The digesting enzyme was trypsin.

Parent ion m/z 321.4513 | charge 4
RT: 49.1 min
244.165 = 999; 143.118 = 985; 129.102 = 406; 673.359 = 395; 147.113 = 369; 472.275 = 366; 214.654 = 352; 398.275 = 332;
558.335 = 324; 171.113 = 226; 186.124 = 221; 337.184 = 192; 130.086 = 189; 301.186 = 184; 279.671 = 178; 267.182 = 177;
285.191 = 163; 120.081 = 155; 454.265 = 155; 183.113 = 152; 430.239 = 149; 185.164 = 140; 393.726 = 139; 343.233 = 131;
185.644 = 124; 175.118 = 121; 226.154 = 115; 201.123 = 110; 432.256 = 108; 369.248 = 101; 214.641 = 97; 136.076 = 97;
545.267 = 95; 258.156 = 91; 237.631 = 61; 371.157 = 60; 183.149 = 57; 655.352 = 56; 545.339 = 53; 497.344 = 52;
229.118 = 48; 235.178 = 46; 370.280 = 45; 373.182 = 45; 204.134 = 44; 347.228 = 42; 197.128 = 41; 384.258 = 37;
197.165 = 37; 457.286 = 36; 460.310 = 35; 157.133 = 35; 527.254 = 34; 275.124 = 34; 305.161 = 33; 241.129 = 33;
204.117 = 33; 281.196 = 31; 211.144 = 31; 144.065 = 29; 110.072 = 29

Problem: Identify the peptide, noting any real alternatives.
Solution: GKVIVLDTRPGK [almost certain]

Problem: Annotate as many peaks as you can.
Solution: 147.113 [y1 +K], 204.134 [y2 +G], 301.186 [y3 +P], 457.286 [y4 +R], 558.335 [y5 +T], 279.671 [y5++], 673.359 [y6 +D], 337.184 [y6++], 393.726 [y7++ +L], 186.124 [b2 +GK], 285.191 [b3 +V], 398.275 [b4 +I], 497.344 [b5 +V], 129.102 [y1-H2O], 130.086 [y1-NH3], 655.352 [y6-H2O], 267.182 [b3-H2O], 370.280 [a4], 373.182 [int DTR]